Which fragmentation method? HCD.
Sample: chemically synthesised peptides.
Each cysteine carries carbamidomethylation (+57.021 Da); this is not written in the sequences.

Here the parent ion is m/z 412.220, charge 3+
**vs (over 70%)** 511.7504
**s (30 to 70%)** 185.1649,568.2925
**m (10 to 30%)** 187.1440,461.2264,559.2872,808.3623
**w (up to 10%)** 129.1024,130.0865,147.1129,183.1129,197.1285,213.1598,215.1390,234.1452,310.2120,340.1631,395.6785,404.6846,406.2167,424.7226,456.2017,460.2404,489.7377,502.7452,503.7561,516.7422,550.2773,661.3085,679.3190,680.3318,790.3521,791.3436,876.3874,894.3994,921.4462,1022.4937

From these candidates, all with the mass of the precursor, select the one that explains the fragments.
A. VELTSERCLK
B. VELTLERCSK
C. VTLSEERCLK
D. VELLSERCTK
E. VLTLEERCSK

E; VLTLEERCSK. The b and y ions that match come to 2 for A, 6 for B, 4 for C, 2 for D and 13 for E.

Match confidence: very high
Assignments: y1-H2O (129.1024), y1-NH3 (130.0865), y1 (147.1129), a2 (185.1649), internal LT-CO (187.1440), internal LT-H2O (197.1285), b2 (213.1598), internal LT (215.1390), y2 (234.1452), y5++ (340.1631), y6-H2O++ (395.6785), y6++ (404.6846), precursor-H2O+++ (406.2167), y7++ (461.2264), y8-H2O++ (502.7452), y8++ (511.7504), y4 (550.2773), y9-H2O++ (559.2872), y9++ (568.2925), y5-H2O (661.3085), y5 (679.3190), y6-H2O (790.3521), y6 (808.3623), y7 (921.4462), y8 (1022.4937)